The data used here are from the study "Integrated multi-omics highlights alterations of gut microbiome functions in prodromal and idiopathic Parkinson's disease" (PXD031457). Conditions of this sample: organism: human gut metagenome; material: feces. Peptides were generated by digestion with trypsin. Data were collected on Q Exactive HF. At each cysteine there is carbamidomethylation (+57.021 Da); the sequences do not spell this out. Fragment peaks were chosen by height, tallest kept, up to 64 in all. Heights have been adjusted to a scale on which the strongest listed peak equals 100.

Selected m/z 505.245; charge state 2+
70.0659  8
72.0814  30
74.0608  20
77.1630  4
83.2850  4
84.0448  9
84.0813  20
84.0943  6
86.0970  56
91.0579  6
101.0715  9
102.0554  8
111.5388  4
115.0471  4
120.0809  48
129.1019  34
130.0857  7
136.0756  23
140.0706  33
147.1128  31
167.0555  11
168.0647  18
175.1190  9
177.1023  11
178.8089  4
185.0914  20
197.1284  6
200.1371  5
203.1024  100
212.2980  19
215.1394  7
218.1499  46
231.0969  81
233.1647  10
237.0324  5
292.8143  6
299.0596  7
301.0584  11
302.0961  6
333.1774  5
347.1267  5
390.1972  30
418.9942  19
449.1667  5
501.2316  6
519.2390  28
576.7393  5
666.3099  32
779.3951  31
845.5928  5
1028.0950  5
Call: TELFEGDAK (firm)
Modifications: none | Elemental formula: C44H68N10O17 | Monoisotopic mass: 1008.4764 Da | Matched intensity: 66% | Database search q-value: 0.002 | Order taken from the database: T1-E2
Assigned peaks:
74.0608: a1
84.0448: immonium E-H2O
84.0813: immonium K-NH3
86.0970: immonium L/I
102.0554: immonium E
120.0809: immonium F
129.1019: y1-H2O
130.0857: y1-NH3
147.1128: y1
200.1371: y2-H2O
203.1024: a2
218.1499: y2
231.0969: b2
302.0961: internal EGD
333.1774: y3
390.1972: y4
449.1667: internal FEGD
501.2316: y5-H2O
519.2390: y5
666.3099: y6
779.3951: y7